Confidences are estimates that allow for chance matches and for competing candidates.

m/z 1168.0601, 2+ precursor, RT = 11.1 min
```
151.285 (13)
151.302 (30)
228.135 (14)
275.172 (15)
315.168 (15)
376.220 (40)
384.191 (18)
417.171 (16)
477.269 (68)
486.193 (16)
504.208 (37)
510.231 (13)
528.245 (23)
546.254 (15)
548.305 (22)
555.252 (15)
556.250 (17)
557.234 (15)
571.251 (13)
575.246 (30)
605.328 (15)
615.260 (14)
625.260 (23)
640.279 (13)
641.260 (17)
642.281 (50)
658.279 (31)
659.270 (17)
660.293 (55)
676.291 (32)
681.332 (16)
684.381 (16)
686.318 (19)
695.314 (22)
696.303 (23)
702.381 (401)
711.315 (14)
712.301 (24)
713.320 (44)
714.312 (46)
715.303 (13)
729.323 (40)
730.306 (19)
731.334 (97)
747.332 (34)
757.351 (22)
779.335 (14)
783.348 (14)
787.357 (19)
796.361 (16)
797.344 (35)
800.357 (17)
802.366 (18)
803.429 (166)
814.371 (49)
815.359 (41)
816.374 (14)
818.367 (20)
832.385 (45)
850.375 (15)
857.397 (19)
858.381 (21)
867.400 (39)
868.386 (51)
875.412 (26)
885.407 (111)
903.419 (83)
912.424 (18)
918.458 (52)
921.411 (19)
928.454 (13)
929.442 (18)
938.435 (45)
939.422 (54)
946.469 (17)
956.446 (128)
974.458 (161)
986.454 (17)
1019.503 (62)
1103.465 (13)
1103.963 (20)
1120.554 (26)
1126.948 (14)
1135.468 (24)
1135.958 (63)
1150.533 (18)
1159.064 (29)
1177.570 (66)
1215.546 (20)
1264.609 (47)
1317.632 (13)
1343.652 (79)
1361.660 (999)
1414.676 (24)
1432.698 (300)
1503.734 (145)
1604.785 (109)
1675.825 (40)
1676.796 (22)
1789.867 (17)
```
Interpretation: GVASSGSNATAAPSGTTDTPGATTQK
Chance of being right: 99%
PTMs: none
Formula: C93H155N29O41
Precursor error: +5.2 ppm
Share of listed intensity explained: 74%
Bond coverage: 20 of 25
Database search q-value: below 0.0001
Protein's organism: Nitratidesulfovibrio vulgaris
Precursor neutral mass: 2334.106 Da
Stretches of unproven order: G1-A3, S5-S7, Q25-K26
Interpreted peaks: 1361.660: y14; 702.381: y7; 1432.698: y15; 803.429: y8; 974.458: b12; 1503.734: y16; 956.446: b12-H2O; 885.407: b11-H2O; 1604.785: y17; 731.334: b9; 903.419: b11; 1343.652: y14-H2O; 477.269: y4; 1177.570: y12; 1019.503: y10; 660.293: b8; 918.458: y9; 642.281: b8-H2O; 814.371: b10-H2O; 1264.609: y13; 714.312: b9-NH3; 832.385: b10; 713.320: b9-H2O; 815.359: b10-NH3; 1675.825: y18; 376.220: y3; 1159.064: parent-H2O 2+; 1120.554: y11; 1414.676: y15-H2O; 528.245: b7-H2O; 548.305: y5; 384.191: b5-H2O; 946.469: a12; 1789.867: y19; 681.332: y14 2+; 605.328: y6; 315.168: b4; 275.172: y2; 546.254: b7; 228.135: b3

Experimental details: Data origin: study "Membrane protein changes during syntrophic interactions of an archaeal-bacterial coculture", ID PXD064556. The study covers Nitratidesulfovibrio vulgaris str. Hildenborough and Methanococcus maripaludis S2. The protease used was trypsin. Acquisition: HCD on Orbitrap Exploris 480.